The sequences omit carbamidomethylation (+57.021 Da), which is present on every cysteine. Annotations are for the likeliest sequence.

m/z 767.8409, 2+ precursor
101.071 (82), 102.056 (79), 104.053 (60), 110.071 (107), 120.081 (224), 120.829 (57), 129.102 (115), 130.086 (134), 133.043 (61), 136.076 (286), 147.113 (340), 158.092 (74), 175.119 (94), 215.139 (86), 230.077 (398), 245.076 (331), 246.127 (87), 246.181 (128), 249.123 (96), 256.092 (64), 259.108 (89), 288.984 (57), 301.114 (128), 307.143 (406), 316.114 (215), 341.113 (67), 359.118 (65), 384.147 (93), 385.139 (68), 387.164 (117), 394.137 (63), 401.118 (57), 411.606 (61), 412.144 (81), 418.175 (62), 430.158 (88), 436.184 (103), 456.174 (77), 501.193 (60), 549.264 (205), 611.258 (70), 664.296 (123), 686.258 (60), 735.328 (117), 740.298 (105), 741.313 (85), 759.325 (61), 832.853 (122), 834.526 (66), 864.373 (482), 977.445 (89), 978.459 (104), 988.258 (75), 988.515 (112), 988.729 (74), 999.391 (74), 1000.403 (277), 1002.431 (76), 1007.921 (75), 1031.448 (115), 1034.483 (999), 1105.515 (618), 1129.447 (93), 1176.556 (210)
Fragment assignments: y1+ 147.113, y2+ 307.143, y3+ 436.184, y4+ 549.264, y5+ 664.296, y6+ 735.328, y7+ 864.373, y8+ 977.445, y9+ 1034.483, y10+ 1105.515, y11+ 1176.556, b3+ 230.077, b4+ 359.118, b5+ 430.158, b6+ 501.193, y1-H2O+ 129.102, y1-NH3+ 130.086, y3-H2O+ 418.175, b4-H2O+ 341.113, b5-H2O+ 412.144, parent-NH3++ 759.325, int DE 245.076, int DEA 316.114, Imm-E 102.056, Imm-C(cam) 133.043
Proposed peptide: GGDEAAGLEADLECK, probability 99%
PTMs: only the fixed ones
Chemical formula: C61H99N17O27S
Calculated mass: 1533.6617 Da
Cleavages seen: 12 of 14
Protein: Alanine--tRNA ligase, cytoplasmic (AARS1, P49588)
Order not fixed by the main ion series: G1-D3

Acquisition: The origin of the sample is Homo sapiens. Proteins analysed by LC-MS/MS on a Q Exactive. Sample details: method: Q Exactive, LC-MS/MS. Fragmentation used: HCD.